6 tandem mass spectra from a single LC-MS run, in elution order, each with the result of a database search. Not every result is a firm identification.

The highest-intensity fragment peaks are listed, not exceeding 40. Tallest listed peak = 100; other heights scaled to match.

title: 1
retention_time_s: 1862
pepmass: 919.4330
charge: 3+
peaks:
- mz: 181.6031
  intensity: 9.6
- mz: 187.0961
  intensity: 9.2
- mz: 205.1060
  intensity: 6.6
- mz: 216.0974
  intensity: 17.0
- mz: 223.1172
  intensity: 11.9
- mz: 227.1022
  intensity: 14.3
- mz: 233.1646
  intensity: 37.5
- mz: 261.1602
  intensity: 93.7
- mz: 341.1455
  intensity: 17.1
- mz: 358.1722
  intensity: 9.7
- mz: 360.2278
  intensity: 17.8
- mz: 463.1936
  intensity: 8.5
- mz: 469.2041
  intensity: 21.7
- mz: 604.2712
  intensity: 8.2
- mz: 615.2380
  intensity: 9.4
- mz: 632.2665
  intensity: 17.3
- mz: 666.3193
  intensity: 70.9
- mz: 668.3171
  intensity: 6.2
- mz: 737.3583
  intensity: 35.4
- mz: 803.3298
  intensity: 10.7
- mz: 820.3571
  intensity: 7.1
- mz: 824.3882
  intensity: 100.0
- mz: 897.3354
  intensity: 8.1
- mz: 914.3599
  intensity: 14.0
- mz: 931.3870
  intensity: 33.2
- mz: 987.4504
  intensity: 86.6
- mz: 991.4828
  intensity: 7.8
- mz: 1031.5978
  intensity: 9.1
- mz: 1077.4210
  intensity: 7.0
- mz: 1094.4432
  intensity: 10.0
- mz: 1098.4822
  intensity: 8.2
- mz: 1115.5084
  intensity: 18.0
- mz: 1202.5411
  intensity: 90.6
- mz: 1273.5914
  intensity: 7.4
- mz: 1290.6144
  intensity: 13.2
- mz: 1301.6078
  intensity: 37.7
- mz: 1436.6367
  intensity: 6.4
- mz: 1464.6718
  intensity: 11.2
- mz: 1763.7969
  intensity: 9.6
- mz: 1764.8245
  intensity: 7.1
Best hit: LFVPENQYGNQYVSQYSAPRSSGY at M+2
Match probability: 0.90
Formula: C124H176N32O40 | Organism: Drosophila melanogaster
Ion assignments: 216.0974 [int(SQ)], 227.1022 [int(PE)], 233.1646 [a2], 261.1602 [b2], 341.1455 [int(PEN)], 360.2278 [b3], 463.1936 [int(NQYG)], 469.2041 [int(PENQ)], 632.2665 [int(PENQY)], 666.3193 [y6], 737.3583 [y7], 824.3882 [y8], 987.4504 [y9], 991.4828 [b8], 1098.4822 [y10-NH3], 1115.5084 [y10], 1202.5411 [y11], 1273.5914 [b11-NH3], 1290.6144 [b11], 1301.6078 [y12], 1436.6367 [b12-NH3], 1464.6718 [y13], 1763.7969 [y16]

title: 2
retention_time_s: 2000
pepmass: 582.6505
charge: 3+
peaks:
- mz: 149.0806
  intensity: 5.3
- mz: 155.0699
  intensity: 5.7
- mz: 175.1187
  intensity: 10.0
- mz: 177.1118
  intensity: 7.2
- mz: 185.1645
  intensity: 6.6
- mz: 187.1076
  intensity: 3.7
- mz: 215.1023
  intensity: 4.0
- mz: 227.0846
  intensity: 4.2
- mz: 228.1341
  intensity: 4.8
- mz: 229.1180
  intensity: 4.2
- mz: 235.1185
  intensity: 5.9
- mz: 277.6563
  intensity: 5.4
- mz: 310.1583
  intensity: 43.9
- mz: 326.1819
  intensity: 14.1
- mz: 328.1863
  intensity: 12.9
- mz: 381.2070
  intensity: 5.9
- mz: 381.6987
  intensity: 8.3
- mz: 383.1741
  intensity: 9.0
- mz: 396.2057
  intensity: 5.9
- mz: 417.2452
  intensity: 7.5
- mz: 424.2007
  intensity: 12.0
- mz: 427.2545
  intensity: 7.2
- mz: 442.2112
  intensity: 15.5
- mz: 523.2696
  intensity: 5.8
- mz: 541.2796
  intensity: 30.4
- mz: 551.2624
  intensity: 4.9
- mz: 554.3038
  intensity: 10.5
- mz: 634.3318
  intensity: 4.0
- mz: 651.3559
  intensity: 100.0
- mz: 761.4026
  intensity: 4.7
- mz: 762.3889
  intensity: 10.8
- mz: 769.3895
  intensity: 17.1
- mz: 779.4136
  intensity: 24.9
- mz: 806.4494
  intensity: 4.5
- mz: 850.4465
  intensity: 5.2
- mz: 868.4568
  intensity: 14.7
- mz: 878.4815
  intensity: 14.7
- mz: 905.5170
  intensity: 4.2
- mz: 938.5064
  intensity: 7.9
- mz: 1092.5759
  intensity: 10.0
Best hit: SK[Biotin]VIDVVQPHLER
Match probability: 0.65
Ion assignments: 175.1187 [y1], 187.1076 [int(DV-CO)], 215.1023 [int(DV)], 228.1341 [int(VQ)], 229.1180 [int(ID)], 235.1185 [int(PH)], 277.6563 [y4²⁺], 326.1819 [y5²⁺], 328.1863 [int(VID)], 381.2070 [y6-H2O²⁺], 381.6987 [y6-NH3²⁺], 417.2452 [y3], 424.2007 [b2-H2O], 427.2545 [int(VIDV)], 442.2112 [b2], 523.2696 [b3-H2O], 541.2796 [b3], 554.3038 [y4], 634.3318 [y5-NH3], 651.3559 [y5], 761.4026 [y6-H2O], 762.3889 [y6-NH3], 769.3895 [b5], 779.4136 [y6], 850.4465 [b6-H2O], 868.4568 [b6], 878.4815 [y7], 1092.5759 [y9]

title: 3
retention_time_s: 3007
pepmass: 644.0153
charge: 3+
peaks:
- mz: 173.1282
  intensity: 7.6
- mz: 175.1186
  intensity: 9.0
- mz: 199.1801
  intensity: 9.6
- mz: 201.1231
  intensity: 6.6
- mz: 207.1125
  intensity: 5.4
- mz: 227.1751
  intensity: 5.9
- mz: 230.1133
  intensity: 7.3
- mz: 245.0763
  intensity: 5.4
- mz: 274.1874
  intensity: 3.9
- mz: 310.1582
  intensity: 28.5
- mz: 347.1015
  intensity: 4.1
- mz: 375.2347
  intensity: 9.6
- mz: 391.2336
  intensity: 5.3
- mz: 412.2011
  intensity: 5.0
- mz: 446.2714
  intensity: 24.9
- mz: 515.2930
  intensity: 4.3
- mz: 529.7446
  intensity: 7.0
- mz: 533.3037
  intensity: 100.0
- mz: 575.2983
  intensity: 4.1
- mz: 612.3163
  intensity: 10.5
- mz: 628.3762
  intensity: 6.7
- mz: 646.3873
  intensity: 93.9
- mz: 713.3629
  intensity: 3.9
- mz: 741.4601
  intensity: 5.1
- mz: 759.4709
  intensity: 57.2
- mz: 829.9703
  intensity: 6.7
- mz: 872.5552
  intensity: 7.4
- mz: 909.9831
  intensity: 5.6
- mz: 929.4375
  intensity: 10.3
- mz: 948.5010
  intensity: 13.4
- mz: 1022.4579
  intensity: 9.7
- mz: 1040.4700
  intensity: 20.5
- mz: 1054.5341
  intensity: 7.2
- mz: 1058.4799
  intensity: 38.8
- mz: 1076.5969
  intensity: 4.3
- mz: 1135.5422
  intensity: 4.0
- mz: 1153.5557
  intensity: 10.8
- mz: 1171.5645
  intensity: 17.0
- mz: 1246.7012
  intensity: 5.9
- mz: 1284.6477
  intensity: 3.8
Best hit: SLGK[Biotin]TTDEILLSATVR
Match probability: 0.55
Ion assignments: 173.1282 [a2], 175.1186 [y1], 199.1801 [int(IL-CO)], 201.1231 [b2], 227.1751 [int(IL)], 245.0763 [int(DE)], 274.1874 [y2], 375.2347 [y3], 412.2011 [int(GK[Biotin])], 446.2714 [y4], 515.2930 [y5-H2O], 529.7446 [b8²⁺], 533.3037 [y5], 612.3163 [b4], 628.3762 [y6-H2O], 646.3873 [y6], 713.3629 [b5], 741.4601 [y7-H2O], 759.4709 [y7], 872.5552 [y8], 929.4375 [b7], 1040.4700 [b8-H2O], 1058.4799 [b8], 1153.5557 [b9-H2O], 1171.5645 [b9], 1284.6477 [b10]

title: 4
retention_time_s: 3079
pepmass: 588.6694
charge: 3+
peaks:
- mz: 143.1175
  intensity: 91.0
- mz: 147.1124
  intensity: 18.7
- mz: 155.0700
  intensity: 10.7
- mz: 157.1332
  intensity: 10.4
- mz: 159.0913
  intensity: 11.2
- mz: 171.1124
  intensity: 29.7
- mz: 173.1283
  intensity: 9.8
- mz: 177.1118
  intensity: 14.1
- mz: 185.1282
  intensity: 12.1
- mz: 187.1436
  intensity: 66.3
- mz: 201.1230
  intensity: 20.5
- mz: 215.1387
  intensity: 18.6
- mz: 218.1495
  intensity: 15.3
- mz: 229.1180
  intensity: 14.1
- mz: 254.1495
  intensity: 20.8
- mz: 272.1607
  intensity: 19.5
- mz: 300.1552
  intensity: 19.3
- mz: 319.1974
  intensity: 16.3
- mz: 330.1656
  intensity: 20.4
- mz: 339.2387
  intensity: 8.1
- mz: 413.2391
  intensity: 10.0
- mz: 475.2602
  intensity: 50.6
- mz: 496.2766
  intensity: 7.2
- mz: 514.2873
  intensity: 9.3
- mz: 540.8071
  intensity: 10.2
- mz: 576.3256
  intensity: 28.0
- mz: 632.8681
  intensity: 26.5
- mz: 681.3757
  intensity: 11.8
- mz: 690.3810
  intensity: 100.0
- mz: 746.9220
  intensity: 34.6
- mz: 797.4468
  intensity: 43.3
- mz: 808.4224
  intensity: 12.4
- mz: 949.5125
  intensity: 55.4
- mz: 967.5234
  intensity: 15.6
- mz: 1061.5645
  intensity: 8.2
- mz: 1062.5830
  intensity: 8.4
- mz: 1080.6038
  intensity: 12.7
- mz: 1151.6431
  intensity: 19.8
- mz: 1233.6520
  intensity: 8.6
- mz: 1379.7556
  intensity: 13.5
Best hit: GITIDIALWK[Trimethyl]FETSK
Match probability: 0.80
Ion assignments: 143.1175 [a2], 147.1124 [y1], 157.1332 [int(IA-CO)], 159.0913 [imm(W)], 171.1124 [b2], 185.1282 [int(IA)], 187.1436 [int(IT-CO)], 201.1230 [int(ID-CO)], 215.1387 [int(IT)], 229.1180 [int(ID)], 254.1495 [b3-H2O], 272.1607 [b3], 300.1552 [int(DIA)], 330.1656 [int(TID)], 413.2391 [int(IDIA)], 475.2602 [y7-H2O²⁺], 540.8071 [y8²⁺], 576.3256 [y9²⁺], 632.8681 [y10²⁺], 681.3757 [y11-H2O²⁺], 690.3810 [y11²⁺], 746.9220 [y12²⁺], 797.4468 [y13²⁺], 949.5125 [y7-H2O], 967.5234 [y7], 1080.6038 [y8], 1151.6431 [y9], 1379.7556 [y11]

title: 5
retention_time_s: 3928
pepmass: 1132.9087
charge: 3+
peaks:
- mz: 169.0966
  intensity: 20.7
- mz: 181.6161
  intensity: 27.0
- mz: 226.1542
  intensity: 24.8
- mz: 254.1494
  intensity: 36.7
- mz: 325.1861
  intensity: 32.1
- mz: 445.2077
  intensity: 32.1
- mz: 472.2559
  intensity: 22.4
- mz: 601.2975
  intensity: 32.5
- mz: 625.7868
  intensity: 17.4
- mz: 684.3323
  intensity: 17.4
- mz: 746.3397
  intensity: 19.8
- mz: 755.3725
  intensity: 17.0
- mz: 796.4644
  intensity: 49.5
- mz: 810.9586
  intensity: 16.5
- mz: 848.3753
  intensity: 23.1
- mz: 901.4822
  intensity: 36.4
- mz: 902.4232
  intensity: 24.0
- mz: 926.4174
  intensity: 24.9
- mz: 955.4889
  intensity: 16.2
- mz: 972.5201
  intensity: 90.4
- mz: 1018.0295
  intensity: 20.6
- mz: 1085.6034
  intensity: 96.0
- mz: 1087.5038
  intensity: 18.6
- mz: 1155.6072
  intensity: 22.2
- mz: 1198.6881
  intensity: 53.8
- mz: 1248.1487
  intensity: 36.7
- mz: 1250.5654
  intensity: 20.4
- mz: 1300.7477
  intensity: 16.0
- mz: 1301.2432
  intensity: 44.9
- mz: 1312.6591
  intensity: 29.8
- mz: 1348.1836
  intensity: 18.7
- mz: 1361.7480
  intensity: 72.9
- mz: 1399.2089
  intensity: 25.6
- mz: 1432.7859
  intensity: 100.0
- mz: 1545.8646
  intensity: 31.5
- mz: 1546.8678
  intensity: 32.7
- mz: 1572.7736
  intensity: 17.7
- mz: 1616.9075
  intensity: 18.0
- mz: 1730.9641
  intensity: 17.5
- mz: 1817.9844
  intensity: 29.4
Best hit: [Carbamidomethyl]-VPAFETAEGQYLSESNAIAYLLANEQLRGGK
Match probability: 0.70
Ion assignments: 169.0966 [int(PA)], 226.1542 [a2], 254.1494 [b2], 325.1861 [b3], 445.2077 [int(PAFE)], 472.2559 [b4], 601.2975 [b5], 684.3323 [b6-H2O], 755.3725 [b7-H2O], 901.4822 [y8], 902.4232 [b8], 955.4889 [y9-NH3], 972.5201 [y9], 1085.6034 [y10], 1087.5038 [b10], 1155.6072 [y21²⁺], 1198.6881 [y11], 1248.1487 [y23²⁺], 1250.5654 [b11], 1312.6591 [y24²⁺], 1348.1836 [y25²⁺], 1361.7480 [y12], 1432.7859 [y13], 1545.8646 [y14], 1546.8678 [y14 isotope], 1616.9075 [y15], 1730.9641 [y16], 1817.9844 [y17]

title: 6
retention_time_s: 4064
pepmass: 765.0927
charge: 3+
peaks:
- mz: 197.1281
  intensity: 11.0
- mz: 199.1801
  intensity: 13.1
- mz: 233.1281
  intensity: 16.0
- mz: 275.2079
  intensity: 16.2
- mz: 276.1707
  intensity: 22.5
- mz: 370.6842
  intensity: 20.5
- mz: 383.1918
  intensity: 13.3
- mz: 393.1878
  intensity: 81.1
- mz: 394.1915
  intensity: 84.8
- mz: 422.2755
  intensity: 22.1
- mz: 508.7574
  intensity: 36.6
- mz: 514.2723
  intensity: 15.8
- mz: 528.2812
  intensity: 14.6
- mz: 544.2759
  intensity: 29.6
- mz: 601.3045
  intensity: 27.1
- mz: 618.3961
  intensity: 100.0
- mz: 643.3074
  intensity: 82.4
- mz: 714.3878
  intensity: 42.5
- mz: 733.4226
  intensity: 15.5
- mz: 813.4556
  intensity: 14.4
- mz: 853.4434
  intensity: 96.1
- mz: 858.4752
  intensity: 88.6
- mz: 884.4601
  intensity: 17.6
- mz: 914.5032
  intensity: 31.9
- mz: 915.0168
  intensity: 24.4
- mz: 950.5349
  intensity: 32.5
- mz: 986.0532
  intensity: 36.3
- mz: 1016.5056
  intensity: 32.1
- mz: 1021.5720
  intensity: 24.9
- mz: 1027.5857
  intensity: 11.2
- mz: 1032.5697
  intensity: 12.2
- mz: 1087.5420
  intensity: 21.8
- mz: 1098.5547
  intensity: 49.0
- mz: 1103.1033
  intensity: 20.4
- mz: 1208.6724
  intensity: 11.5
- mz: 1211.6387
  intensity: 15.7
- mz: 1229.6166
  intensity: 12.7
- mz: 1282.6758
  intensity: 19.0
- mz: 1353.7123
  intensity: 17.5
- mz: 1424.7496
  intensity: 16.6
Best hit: LIEYQTLLYQITVISPNQR at M+1
Match probability: 0.90
Formula: C105H170N26O31 | Organism: Drosophila melanogaster
Ion assignments: 199.1801 [a2], 514.2723 [y4], 601.3045 [y5], 714.3878 [y6], 813.4556 [y7], 914.5032 [y8], 1027.5857 [y9]

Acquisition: organism=Drosophila melanogaster. TurboID proximity labeling in Drosophila ovaries was used to map the proximal proteome of the piRNA biogenesis endoribonuclease Zucchini (Zuc). Biotinylated peptides from ovaries expressing Zuc-TurboID were compared with a control TurboID construct, here a nuclear export signal (NES) TurboID. Experimental condition: material: ovary; extract: streptavidin-enriched biotinylated peptides. Proteolysis was carried out with trypsin. The peptide ions were fragmented by HCD; the mass spectrometer was Orbitrap Eclipse.